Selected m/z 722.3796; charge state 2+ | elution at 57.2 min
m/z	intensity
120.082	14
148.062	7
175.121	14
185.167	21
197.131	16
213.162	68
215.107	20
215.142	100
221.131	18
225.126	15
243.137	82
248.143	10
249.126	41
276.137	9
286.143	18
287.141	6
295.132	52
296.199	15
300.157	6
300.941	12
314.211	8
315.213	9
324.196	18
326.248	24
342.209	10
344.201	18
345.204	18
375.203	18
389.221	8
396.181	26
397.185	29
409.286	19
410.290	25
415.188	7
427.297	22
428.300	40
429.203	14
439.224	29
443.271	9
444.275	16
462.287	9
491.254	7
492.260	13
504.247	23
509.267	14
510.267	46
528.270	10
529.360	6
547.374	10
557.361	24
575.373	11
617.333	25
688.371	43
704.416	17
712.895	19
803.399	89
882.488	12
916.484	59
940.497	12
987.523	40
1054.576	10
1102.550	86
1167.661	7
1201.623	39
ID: ELVDALDALEAER (99%)
Molecular formula: C61H102N16O24
Calculated monoisotopic mass: 1442.7253 Da
Error: +13.4 ppm
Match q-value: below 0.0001
Measured neutral mass: 1442.745 Da
Explained peaks: 175.121 y1, 185.167 int(LV-CO), 213.162 int(LV), 215.107 int(VD), 215.142 a2, 225.126 b2-H2O, 243.137 b2, 286.143 int(VDA), 287.141 y2-NH3, 300.157 int(DAL), 314.211 a3, 324.196 b3-H2O, 342.209 b3, 375.203 y3, 415.188 int(DALD), 429.203 int(DALE), 439.224 b4-H2O, 504.247 y4, 510.267 b5-H2O, 528.270 b5, 617.333 y5, 688.371 y6, 803.399 y7, 916.484 y8, 987.523 y9, 1102.550 y10, 1201.623 y11

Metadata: Sample details: material: bacterial cells; medium: meat simulation medium; time: exponential growth phase. Proteolytic enzyme: trypsin. Measured on Q Exactive HF-X (HCD).